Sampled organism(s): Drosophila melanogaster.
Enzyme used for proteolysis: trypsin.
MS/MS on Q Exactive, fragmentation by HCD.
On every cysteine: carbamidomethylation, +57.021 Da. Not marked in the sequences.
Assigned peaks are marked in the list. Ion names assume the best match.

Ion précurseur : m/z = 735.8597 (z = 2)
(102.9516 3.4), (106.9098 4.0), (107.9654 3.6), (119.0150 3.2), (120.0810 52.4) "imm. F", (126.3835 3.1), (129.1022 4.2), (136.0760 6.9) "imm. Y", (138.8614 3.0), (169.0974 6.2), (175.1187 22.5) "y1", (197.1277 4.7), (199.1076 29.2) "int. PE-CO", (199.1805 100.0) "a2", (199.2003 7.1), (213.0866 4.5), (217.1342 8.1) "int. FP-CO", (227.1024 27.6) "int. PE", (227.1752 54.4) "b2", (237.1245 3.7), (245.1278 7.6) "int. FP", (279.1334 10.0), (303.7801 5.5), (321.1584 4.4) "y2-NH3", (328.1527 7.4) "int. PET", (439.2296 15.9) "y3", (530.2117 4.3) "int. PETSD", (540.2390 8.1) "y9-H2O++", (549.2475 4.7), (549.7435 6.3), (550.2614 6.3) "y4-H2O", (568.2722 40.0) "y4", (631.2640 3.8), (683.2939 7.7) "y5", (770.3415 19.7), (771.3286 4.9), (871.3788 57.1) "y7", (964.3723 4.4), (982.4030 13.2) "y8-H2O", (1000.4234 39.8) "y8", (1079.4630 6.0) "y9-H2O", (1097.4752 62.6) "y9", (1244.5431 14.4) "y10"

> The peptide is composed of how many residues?
The peptide has 12 residues.

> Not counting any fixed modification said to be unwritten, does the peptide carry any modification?
Nope.

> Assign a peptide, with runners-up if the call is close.
IIFPETSDETYR, probability 99%

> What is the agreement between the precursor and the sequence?
Theoretical m/z 735.8592; mass error +0.7 ppm.

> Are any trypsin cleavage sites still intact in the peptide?
Missed cleavages: none.

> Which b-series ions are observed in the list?
b2.